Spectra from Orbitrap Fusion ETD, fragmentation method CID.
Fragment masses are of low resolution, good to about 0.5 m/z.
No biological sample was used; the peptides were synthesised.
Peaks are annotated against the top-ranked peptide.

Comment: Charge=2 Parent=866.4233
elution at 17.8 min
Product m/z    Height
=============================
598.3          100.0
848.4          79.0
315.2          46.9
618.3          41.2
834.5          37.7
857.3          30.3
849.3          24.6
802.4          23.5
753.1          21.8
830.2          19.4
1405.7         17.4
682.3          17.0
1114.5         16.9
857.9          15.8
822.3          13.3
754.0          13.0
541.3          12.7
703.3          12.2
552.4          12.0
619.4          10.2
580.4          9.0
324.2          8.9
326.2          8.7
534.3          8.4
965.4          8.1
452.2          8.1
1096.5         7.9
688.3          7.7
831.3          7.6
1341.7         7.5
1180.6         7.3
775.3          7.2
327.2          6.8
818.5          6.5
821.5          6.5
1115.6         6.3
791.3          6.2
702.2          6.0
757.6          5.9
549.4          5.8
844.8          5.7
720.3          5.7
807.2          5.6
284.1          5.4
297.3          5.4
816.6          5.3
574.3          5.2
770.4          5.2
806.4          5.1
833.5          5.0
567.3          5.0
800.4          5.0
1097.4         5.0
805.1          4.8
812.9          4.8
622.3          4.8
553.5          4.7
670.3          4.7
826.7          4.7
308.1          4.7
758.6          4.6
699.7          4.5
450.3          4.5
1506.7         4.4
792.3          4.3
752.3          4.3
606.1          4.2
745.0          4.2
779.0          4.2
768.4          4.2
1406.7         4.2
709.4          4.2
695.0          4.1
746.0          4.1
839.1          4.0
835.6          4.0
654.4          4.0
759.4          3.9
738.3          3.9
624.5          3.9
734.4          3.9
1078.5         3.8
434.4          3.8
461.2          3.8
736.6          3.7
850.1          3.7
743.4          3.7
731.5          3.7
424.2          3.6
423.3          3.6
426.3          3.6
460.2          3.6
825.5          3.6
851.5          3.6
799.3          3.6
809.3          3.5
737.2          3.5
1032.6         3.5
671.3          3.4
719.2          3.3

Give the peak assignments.
450.3 = y4 | 618.3 = y6 | 731.5 = y7 | 818.5 = y8 | 965.4 = y9 | 1180.6 = y11 | 1405.7 = y13 | 703.3 = y13++ | 1506.7 = y14 | 424.2 = b4 | 552.4 = b5 | 1114.5 = b10 | 800.4 = y8-H2O | 534.3 = b5-H2O | 622.3 = b6-NH3 | 1096.5 = b10-H2O | 1341.7 = a13 | 857.3 = precursor-H2O++ | 553.5 = b5 iso1 | 619.4 = y6 iso1 | 1097.4 = b10-H2O iso1 | 1115.6 = b10 iso1 | 1406.7 = y13 iso1

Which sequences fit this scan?
PQTPQSQM(+15.99)SLPASSEK (90%)

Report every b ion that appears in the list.
b4, b5 and b10.